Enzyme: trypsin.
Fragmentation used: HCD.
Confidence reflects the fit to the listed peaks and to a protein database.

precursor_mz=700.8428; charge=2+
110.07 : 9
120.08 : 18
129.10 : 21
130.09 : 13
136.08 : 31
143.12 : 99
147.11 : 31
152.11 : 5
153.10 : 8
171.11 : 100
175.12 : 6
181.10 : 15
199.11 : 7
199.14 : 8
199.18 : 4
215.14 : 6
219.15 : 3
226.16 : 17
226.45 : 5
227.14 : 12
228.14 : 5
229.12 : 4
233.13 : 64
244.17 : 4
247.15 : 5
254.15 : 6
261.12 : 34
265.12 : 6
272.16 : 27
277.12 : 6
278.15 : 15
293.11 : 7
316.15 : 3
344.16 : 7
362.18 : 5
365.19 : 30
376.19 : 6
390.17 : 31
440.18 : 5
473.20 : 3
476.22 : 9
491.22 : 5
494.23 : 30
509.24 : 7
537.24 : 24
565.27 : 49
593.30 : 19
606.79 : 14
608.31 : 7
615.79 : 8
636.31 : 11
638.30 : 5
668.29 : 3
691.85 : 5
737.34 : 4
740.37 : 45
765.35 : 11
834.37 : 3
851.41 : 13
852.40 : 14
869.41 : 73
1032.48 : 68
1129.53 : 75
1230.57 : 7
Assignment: GLTPYEFVESMK
Certainty: near certain
Modifications: none | Elemental formula: C64H97N13O20S | Theoretical neutral mass: 1399.6694 Da | Precursor mass error: +1.2 ppm | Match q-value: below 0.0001 | Measured neutral mass: 1399.671 Da | Residues the ladder does not order: G1-L2
Assignments: Imm-F at 120.08; y1-H2O at 129.10; y1-NH3 at 130.09; Imm-Y at 136.08; a2 at 143.12; y1 at 147.11; b2-H2O at 153.10; b2 at 171.11; int TP-H2O at 181.10; int TP at 199.11; int LT at 215.14; int FV-CO at 219.15; int VE at 229.12; a3 at 244.17; int FV at 247.15; b3-H2O at 254.15; y2-NH3 at 261.12; int YE-CO at 265.12; b3 at 272.16; int EF at 277.12; y2 at 278.15; int YE at 293.11; int VES at 316.15; y6-NH3(2+) at 362.18; y3 at 365.19; int EFV at 376.19; int PYE at 390.17; int YEF at 440.18; y4-H2O at 476.22; int TPYE at 491.22; y4 at 494.23; int PYEF at 537.24; y9(2+) at 565.27; y5 at 593.30; y10-H2O(2+) at 606.79; y10(2+) at 615.79; int PYEFV at 636.31; y6 at 740.37; y7-H2O at 851.41; y7 at 869.41; y8 at 1032.48; y9 at 1129.53; y10 at 1230.57